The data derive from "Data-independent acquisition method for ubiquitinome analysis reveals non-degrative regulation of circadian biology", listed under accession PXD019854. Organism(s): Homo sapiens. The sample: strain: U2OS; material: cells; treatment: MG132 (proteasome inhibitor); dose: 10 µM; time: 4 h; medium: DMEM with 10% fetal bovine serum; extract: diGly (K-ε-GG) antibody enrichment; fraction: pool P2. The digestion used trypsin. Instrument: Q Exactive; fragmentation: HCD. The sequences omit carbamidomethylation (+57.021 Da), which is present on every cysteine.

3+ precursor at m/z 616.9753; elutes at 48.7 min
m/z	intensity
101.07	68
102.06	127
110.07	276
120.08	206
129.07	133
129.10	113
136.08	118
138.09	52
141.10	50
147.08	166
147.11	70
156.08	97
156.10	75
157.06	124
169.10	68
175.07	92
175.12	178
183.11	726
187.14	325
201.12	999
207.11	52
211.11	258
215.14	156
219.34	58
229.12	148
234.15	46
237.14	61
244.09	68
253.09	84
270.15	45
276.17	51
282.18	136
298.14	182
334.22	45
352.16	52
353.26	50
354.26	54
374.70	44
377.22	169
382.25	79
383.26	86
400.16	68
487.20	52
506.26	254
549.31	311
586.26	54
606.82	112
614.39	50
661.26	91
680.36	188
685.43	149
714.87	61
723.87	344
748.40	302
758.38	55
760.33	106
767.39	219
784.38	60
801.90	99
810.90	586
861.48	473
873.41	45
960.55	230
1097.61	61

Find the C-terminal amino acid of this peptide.
Arginine (R).

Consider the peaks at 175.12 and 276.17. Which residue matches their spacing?
The residue mass of threonine (T) is 101.05, which matches the gap of 101.05.

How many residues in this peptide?
15 residues in total.

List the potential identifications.
EVSSSFDHVIK[GG]ETTR
Match probability: 0.99

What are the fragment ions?
a(1) at 102.06 | immonium H at 110.07 | immonium F at 120.08 | int. SS-28 at 147.08 | int. SS-18 at 157.06 | int. SS at 175.07 | y(1) at 175.12 | a(2) at 201.12 | b(2)-18 at 211.11 | b(2) at 229.12 | int. HV at 237.14 | int. DH at 253.09 | y(2) at 276.17 | b(3)-18 at 298.14 | int. DHV at 352.16 | y(5)^2+ at 374.70 | y(3) at 377.22 | int. FDH at 400.16 | int. SFDH at 487.20 | y(4) at 506.26 | y(8)^2+ at 549.31 | y(9)^2+ at 606.82 | y(10)^2+ at 680.36 | y(11)-18^2+ at 714.87 | y(11)^2+ at 723.87 | y(5) at 748.40 | y(12)-18^2+ at 758.38 | y(12)^2+ at 767.39 | y(13)-18^2+ at 801.90 | y(13)^2+ at 810.90 | y(6) at 861.48 | y(7) at 960.55 | y(8) at 1097.61

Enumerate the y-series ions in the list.
y1, y2, y3, y4, y5, y6, y7, y8, y9, y10, y11, y12 and y13.

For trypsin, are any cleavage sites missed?
Zero.

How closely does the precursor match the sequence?
The calculated m/z comes out at 616.9744, for an error of +1.5 ppm.